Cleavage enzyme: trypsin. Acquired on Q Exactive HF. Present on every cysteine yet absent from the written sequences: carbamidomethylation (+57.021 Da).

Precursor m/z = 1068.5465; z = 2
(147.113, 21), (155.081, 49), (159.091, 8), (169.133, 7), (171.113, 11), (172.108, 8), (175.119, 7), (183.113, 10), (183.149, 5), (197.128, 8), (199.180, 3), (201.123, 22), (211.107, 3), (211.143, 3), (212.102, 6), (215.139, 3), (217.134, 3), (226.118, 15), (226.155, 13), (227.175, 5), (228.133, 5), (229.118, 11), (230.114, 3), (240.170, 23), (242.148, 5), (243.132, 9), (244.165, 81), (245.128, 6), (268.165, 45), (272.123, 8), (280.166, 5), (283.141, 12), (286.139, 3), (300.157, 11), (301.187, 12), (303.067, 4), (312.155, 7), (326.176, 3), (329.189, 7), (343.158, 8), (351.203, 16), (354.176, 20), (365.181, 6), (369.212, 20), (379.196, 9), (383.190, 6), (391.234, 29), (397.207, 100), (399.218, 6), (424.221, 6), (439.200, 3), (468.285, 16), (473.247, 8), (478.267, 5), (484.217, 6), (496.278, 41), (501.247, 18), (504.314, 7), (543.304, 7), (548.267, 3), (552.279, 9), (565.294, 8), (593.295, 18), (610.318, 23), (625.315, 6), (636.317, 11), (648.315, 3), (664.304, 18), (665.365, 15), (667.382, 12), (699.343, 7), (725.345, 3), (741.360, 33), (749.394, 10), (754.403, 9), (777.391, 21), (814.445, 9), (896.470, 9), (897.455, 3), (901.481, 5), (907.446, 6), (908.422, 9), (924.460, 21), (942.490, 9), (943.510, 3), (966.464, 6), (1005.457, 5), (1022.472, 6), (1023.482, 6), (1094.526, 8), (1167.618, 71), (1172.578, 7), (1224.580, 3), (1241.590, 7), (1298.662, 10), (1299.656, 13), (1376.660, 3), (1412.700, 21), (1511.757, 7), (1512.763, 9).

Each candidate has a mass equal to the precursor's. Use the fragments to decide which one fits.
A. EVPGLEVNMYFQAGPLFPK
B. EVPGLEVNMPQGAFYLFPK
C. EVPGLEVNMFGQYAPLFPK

Answer: B

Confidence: very strong, 99%
Peak annotations: 397.207 internal PGLE; 244.165 y2; 1167.618 y10; 268.165 internal PGL; 496.278 b5; 391.234 y3; 610.318 internal PGLEVN; 201.123 a2; 147.113 y1; 1412.700 y12; 354.176 internal PQGA; 501.247 internal PQGAF; 664.304 internal PQGAFY; 468.285 a5; 226.155 y2-H2O; 1299.656 y11 isotope; 667.382 y5; 283.141 internal PQG; 229.118 b2; 300.157 internal GLE; 1298.662 y11; 1512.763 y13 isotope; 942.490 y8; 814.445 y6; 343.158 internal EVN; 1511.757 y13; 504.314 y4; 365.181 b4-H2O; 625.315 b6; 424.221 internal FYL; 383.190 b4; 478.267 b5-H2O; 326.176 b3; 211.107 b2-H2O; 439.200 internal GAFY; 897.455 y16-NH3^2+